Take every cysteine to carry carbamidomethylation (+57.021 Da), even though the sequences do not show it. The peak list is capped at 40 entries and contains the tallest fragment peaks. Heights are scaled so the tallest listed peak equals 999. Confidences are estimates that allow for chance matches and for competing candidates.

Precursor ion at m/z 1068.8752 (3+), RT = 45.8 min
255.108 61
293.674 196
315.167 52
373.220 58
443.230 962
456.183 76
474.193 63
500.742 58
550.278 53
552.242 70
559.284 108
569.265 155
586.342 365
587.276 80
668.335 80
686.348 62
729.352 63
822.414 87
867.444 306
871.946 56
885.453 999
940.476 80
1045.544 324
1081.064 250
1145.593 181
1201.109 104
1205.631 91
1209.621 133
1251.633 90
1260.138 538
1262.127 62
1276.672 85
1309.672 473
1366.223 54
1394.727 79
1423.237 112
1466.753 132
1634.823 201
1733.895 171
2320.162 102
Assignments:
373.220  y3
586.342  y5
293.674  y5++
885.453  y8
443.230  y8++
500.742  y9++
550.278  y10++
822.414  y15++
871.946  y16++
940.476  y17++
1045.544  y19++
1081.064  y20++
1145.593  y21++
1209.621  y22++
1260.138  y23++
1309.672  y24++
1366.223  y25++
1394.727  y26++
1423.237  y27++
1466.753  y28++
474.193  b6
587.276  b7
686.348  b8
2320.162  b23
867.444  y8-H2O
1201.109  y22-NH3++
1251.633  y23-NH3++
255.108  b3-H2O
456.183  b6-H2O
569.265  b7-H2O
668.335  b8-H2O
559.284  a7
315.167  internal SGGI
Shortlist: {"GSQSGGIVTQEAPIHVSNVMIVDPSDGRPTR": "99%"}
Chemical formula: C134H222N42O47S | Precursor mass error: +1.4 ppm | Matched intensity: 90% | Backbone bonds with an ion: 18 of 30 | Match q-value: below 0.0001 | Source protein: Large ribosomal subunit protein uL24 (rplX, Q0RRR0) | Position in protein: 58-88 | Taxon: Frankia alni | Order not shown by the fragments: G1-Q3, P13-I14, S17-I21, P24-D26, G27-R28, P29-R31

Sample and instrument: The sample comes from Frankia alni ACN14a. Experimental condition: strain: ACN14a. The protein sample was treated with trypsin for digestion. Data acquired on Q Exactive.